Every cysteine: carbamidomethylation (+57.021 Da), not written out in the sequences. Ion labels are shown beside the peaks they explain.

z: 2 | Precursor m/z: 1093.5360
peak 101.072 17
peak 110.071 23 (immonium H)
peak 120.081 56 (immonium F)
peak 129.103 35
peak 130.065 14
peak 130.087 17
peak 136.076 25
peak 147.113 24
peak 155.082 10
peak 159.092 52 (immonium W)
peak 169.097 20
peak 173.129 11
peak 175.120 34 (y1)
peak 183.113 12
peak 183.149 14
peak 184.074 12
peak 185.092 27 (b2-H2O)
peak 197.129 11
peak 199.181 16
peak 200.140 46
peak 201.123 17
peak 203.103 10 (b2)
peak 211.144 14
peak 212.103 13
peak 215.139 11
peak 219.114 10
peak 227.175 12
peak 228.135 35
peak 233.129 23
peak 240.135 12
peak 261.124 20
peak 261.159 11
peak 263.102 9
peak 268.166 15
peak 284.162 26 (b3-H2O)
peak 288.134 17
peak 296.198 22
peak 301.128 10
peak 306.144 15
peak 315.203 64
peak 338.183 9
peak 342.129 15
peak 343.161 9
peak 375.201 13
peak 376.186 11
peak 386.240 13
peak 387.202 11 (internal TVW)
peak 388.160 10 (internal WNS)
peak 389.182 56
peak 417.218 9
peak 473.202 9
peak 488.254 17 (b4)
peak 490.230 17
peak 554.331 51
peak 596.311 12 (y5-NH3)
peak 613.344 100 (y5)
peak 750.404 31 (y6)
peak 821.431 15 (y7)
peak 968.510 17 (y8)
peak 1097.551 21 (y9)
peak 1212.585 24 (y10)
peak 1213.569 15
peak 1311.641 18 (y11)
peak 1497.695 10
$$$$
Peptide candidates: {"TTVWNSWVDEFAHPNINR": "good, 90%"}
PTMs: none; Molecular formula: C99H140N28O29; Theoretical neutral mass: 2185.0341 Da; Mass error: +10.7 ppm; Intensity explained: 37%; Cleavages seen: 10 of 17; Protein: Uncharacterized protein (NCU07192, Q1K5V2); Position in protein: 420-437; Neutral mass: 2185.057 Da; Order taken from the database: V3-W4, N5-W7, P14-N17

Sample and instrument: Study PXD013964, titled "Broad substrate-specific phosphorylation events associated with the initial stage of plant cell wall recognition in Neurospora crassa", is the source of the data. Species of origin: Neurospora crassa. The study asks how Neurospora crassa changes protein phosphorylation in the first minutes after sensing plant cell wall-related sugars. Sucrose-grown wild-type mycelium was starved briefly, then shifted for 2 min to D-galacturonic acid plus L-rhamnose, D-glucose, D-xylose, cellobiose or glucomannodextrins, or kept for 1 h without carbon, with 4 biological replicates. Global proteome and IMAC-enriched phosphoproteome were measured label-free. Sample conditions: strain: FGSC 2489; genotype: wild type; medium: Vogel's salts, pre-grown on 2% sucrose; treatment: D-galacturonic acid + L-rhamnose; dose: 1 mM each; time: 2 minute. Protease used: trypsin. The instrument used was Q Exactive.